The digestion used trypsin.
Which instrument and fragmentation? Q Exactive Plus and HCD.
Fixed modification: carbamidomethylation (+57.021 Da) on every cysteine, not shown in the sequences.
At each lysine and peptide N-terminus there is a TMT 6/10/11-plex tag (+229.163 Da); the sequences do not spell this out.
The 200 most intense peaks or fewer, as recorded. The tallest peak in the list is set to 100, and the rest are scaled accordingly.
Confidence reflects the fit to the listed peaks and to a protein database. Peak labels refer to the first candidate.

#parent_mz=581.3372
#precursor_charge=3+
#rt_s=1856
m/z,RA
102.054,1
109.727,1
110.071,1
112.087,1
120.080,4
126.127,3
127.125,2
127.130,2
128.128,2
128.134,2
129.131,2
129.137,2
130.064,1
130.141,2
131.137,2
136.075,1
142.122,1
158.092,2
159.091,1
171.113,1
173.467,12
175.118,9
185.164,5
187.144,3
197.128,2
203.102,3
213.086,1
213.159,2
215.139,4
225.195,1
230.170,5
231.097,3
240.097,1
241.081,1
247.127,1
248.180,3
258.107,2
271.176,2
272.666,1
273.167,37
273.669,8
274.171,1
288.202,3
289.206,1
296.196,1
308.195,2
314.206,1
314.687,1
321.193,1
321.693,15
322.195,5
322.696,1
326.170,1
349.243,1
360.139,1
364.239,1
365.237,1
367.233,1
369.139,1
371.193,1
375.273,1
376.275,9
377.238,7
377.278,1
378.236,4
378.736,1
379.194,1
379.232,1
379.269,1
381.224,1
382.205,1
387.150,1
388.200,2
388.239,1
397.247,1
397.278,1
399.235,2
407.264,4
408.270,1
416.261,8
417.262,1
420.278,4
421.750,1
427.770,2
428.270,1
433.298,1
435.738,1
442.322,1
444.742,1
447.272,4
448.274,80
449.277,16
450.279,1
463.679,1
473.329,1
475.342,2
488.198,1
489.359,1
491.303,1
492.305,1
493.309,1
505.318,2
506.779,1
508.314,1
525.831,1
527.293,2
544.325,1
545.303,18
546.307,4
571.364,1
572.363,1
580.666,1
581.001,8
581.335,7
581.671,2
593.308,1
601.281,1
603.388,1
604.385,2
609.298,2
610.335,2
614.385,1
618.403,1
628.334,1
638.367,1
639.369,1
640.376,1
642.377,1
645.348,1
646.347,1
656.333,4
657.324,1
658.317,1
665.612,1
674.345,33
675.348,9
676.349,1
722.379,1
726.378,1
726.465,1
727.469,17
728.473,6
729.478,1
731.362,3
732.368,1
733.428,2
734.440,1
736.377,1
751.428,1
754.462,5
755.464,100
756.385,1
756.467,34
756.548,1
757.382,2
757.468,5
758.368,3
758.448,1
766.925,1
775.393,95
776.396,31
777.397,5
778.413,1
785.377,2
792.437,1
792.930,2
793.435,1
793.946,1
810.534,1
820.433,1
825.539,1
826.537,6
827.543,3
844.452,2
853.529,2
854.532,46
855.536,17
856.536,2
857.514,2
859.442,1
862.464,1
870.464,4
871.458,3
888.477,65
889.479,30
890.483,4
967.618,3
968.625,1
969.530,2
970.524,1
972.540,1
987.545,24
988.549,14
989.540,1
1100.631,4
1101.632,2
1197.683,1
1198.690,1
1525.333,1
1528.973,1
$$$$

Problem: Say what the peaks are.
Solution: 175.118 y1 +R, 288.202 y2 +L, 416.261 y3 +Q, 545.303 y4 +E, 674.345 y5 +E, 775.393 y6 +T, 388.200 y6 2+, 888.477 y7 +I, 444.742 y7 2+, 987.545 y8 +V, 1100.631 y9 +L, 1197.683 y10 +P, 377.238 b1 +F, 448.274 b2 +A, 642.377 b4 +PP, 755.464 b5 +L, 854.532 b6 +V, 967.618 b7 +I, 158.092 y1-NH3, 271.176 y2-NH3, 399.235 y3-NH3, 527.293 y4-H2O, 656.333 y5-H2O, 657.324 y5-NH3, 757.382 y6-H2O, 758.368 y6-NH3, 379.194 y6-H2O 2+, 870.464 y7-H2O, 435.738 y7-H2O 2+, 969.530 y8-H2O, 349.243 a1, 420.278 a2, 614.385 a4, 727.469 a5, 826.537 a6, 581.335 precursor 3+, 185.164 int LV-CO, 187.144 int IT-CO, 197.128 int IT-H2O, 203.102 int TE-CO, 213.086 int TE-H2O, 213.159 int LV, 215.139 int IT, 231.097 int TE, 240.097 int EQ-H2O, 258.107 int EQ, 296.196 int VIT-H2O, 308.195 int PPL, 314.206 int VIT, 360.139 int TEE, 369.139 int EEQ-H2O, 371.193 int EQL, 379.232 int APPL, 387.150 int EEQ, 407.264 int PPLV, 488.198 int TEEQ, 102.054 imm E, 112.087 imm R-NH3, 120.080 imm F, 230.170 whole tag, 126.127 reporter, 127.125 reporter, 127.130 reporter, 128.128 reporter, 128.134 reporter, 129.131 reporter, 129.137 reporter, 130.141 reporter, 131.137 reporter, 289.206 y2 isotope, 408.270 int PPLV isotope, 417.262 y3 isotope, 449.277 b2 isotope, 450.279 b2 2nd isotope, 546.307 y4 isotope, 581.671 precursor 3+ isotope, 675.348 y5 isotope, 676.349 y5 2nd isotope, 728.473 a5 isotope, 729.478 a5 2nd isotope, 756.467 b5 isotope, 757.468 b5 2nd isotope, 776.396 y6 isotope, 777.397 y6 2nd isotope, 827.543 a6 isotope, 855.536 b6 isotope, 856.536 b6 2nd isotope, 889.479 y7 isotope, 890.483 y7 2nd isotope, 968.625 b7 isotope, 988.549 y8 isotope, 1101.632 y9 isotope, 1198.690 y10 isotope

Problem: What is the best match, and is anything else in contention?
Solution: FAPPLVITEEQLR (0.99)

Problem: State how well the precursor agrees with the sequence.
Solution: The deviation from the calculated m/z of 581.3398 is -4.6 ppm.